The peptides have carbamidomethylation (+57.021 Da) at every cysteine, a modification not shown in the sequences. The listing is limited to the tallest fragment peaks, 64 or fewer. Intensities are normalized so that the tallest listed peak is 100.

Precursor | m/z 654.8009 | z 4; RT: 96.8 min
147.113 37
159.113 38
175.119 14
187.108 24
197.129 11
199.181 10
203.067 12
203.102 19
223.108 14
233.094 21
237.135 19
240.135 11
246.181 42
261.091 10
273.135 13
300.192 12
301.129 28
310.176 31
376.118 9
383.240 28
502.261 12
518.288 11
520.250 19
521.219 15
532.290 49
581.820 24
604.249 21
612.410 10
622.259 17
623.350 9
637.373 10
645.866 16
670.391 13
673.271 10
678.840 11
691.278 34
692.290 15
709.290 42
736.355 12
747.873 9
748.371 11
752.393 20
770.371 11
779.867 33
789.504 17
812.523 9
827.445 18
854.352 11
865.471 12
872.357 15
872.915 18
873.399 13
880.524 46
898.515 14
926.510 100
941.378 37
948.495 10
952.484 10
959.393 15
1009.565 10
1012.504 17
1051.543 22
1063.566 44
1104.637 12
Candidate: HYGYTSYSVSDSEKEIM[Oxidation]AEIYK
How sure: 0.99
PTMs: oxidation on M17
Molecular formula: C116H170N26O41S
Matched intensity: 36%
Backbone bonds with an ion: 14 of 21
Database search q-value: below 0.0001
From protein: Cathepsin B (Ctsb, P00787)
Position in protein: 224-245
Measured neutral mass: 2615.174 Da
Annotation: 147.113 (y1) | 273.135 (a2) | 301.129 (b2) | 310.176 (y2) | 520.250 (y13 3+) | 521.219 (b4) | 604.249 (b5-H2O) | 622.259 (b5) | 623.350 (y5) | 678.840 (y11 2+) | 691.278 (b6-H2O) | 709.290 (b6) | 736.355 (y12 2+) | 747.873 (y13-CH4SO 2+) | 748.371 (y13-CH4SO 2+ iso1) | 770.371 (y6) | 779.867 (y13 2+) | 854.352 (b7-H2O) | 872.357 (b7) | 872.915 (y15 2+) | 941.378 (b8-H2O) | 959.393 (b8) | 1012.504 (y8)
Probably mixed in: EFSRPPLVHVK (2+), giving 246.181 (y2) | 383.240 (y3) | 827.445 (b7) | 926.510 (b8) | 1063.566 (b9)

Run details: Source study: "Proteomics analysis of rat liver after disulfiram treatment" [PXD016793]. Organism: Rattus norvegicus. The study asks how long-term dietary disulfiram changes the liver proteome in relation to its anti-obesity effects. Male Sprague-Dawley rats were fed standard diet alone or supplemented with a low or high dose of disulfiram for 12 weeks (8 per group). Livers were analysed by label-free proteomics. Sample conditions: strain: Sprague-Dawley; material: liver; treatment: disulfiram; dose: 100 mg/kg body weight; medium: standard diet; time: 12 weeks. Digestion was done with trypsin. Peptides were fragmented with HCD and the spectra were recorded on Q Exactive.